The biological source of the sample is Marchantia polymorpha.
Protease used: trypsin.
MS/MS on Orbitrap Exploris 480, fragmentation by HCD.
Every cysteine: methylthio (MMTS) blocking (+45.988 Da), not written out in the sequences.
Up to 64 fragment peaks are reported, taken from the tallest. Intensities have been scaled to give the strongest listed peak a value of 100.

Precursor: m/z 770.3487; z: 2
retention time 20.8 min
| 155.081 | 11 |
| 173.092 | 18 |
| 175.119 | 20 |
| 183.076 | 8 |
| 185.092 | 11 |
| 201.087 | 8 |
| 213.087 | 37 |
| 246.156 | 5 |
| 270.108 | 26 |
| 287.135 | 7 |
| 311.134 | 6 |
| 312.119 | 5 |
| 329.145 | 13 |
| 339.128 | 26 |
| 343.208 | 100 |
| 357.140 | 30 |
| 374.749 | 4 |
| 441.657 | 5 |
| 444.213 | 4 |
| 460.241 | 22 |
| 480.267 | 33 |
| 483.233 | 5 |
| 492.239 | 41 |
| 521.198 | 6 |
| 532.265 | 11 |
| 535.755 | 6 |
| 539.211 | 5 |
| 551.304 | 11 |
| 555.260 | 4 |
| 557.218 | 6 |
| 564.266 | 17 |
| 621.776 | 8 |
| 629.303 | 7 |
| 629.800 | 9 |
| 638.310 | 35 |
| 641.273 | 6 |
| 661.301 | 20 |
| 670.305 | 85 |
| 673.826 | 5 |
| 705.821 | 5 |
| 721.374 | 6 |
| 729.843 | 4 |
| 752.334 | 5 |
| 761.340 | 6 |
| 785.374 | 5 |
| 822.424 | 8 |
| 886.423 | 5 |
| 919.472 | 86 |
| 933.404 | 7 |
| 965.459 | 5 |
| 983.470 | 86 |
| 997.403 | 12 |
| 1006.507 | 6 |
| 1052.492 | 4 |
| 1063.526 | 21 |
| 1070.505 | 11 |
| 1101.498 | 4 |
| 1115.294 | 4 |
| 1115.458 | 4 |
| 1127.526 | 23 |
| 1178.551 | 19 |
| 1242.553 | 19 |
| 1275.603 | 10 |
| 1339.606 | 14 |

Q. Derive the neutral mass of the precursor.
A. 1538.683 Da, which is the difference m/z − 1.00728 multiplied by 2.

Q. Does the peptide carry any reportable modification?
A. Yes, the peptide is modified: oxidation on M9.

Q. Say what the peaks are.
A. 175.119 = y1 +R, 246.156 = y2 +A, 343.208 = y3 +P, 480.267 = y4 +H, 551.304 = y5 +A, 785.374 = y7 +M(ox)S, 886.423 = y8 +T, 983.470 = y9 +P, 492.239 = y9^2, 1070.505 = y10 +S, 535.755 = y10^2, 1127.526 = y11 +G, 564.266 = y11^2, 1242.553 = y12 +D, 621.776 = y12^2, 1339.606 = y13 +P, 670.305 = y13^2, 705.821 = y14^2 +A, 201.087 = b2 +EA, 557.218 = b6, 721.374 = y7-64, 822.424 = y8-64, 919.472 = y9-64, 965.459 = y9-18, 460.241 = y9-64^2, 483.233 = y9-18^2, 1006.507 = y10-64, 1052.492 = y10-18, 1063.526 = y11-64, 532.265 = y11-64^2, 555.260 = y11-18^2, 1178.551 = y12-64, 1275.603 = y13-64, 638.310 = y13-64^2, 661.301 = y13-18^2, 673.826 = y14-64^2, 183.076 = b2-18, 539.211 = b6-18, 173.092 = a2, 761.340 = precursor-18^2, 185.092 = internal SP, 213.087 = internal PD, 270.108 = internal PDG, 357.140 = internal PDGS, 641.273 = internal PTM(ox)SAH

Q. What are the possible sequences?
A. EAPDGSPTM(ox)SAHPAR (0.99)